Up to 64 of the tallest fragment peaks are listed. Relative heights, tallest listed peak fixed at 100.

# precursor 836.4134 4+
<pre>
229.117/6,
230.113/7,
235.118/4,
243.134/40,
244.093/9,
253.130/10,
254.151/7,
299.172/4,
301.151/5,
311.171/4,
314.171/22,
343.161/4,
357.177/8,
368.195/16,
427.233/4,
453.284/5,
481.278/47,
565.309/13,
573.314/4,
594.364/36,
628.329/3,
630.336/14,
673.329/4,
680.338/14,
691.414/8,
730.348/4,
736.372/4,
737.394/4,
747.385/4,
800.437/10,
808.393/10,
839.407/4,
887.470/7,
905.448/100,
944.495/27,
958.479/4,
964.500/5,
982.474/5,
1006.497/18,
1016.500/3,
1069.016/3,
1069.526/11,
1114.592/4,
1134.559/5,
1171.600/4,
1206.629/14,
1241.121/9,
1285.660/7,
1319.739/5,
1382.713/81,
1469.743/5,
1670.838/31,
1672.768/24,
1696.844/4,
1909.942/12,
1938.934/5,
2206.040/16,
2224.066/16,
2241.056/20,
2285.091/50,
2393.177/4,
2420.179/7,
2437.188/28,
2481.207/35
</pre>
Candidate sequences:
  LEAFTQATPVPLEFVQQAQSLTPQDYNLR and a calcium ion in place of two protons (+37.947 Da), position not fixed by the fragments	uncertain
Precursor neutral mass: 3341.624 Da
Marked peaks:
565.309 → y4
680.338 → y5
808.393 → y6
905.448 → y7
1006.497 → y8
2285.091 → y19
2481.207 → y21
243.134 → b2
314.171 → b3
2224.066 → b20
2206.040 → b20-H2O
2420.179 → b22-H2O
230.113 → int TQ
244.093 → int QD
301.151 → int TQA
427.233 → int VQQA

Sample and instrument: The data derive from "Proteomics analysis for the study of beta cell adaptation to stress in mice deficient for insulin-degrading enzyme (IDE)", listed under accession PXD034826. organism=Mus musculus. Experimental condition: strain: NOD; material: pancreatic islets. The digestion used trypsin. Instrument | timsTOF. Charge deconvolution was applied to those fragments whose charge was readable.